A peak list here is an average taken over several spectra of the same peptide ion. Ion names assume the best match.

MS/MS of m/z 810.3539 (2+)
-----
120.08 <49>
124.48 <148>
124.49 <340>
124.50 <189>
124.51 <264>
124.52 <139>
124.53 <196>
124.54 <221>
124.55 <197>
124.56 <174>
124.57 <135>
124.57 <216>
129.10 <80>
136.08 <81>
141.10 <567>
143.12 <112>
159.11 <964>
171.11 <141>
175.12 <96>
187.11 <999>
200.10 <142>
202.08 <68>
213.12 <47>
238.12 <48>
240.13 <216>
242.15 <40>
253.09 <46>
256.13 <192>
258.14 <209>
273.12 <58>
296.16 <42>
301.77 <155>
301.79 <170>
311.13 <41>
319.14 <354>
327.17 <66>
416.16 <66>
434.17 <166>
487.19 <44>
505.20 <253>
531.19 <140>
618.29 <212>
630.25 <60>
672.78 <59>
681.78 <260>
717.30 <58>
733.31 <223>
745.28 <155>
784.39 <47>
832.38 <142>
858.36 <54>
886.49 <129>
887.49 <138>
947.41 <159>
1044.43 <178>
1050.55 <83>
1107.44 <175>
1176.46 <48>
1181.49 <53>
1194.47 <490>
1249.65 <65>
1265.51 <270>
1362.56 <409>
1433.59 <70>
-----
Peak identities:
319.14	y2 +HY
434.17	y3 +D
505.20	y4 +A
618.29	y5 +I
733.31	y6 +D
832.38	y7 +V
947.41	y8 +D
1107.44	y9 +C(cam)
1194.47	y10 +S
1265.51	y11 +A
1362.56	y12 +P
681.78	y12^2
1433.59	y13 +A
717.30	y13^2
187.11	b2 +SV
258.14	b3 +A
416.16	y3-H2O
487.19	y4-H2O
1176.46	y10-H2O
672.78	y12-H2O^2
240.13	b3-H2O
159.11	a2
143.12	int(VA-CO)
171.11	int(VA)
238.12	int(PAS-H2O)
253.09	int(DH)
256.13	int(PAS)
327.17	int(APAS)
531.19	int(PASC(cam)D)
630.25	int(PASC(cam)DV)
136.08	imm. Y
Best match: SVAPASC(cam)DVDIADHY (0.99)
Chemical formula: C68H102N18O26S | Bonds covered: 12 of 14 | Protein: Thiol:disulfide interchange protein DsbC (dsbC, P0AEG6) | Protein positions: 177-191 | Protein's organism: Escherichia coli

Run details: The sample was sourced from Escherichia coli. Fragmented by HCD.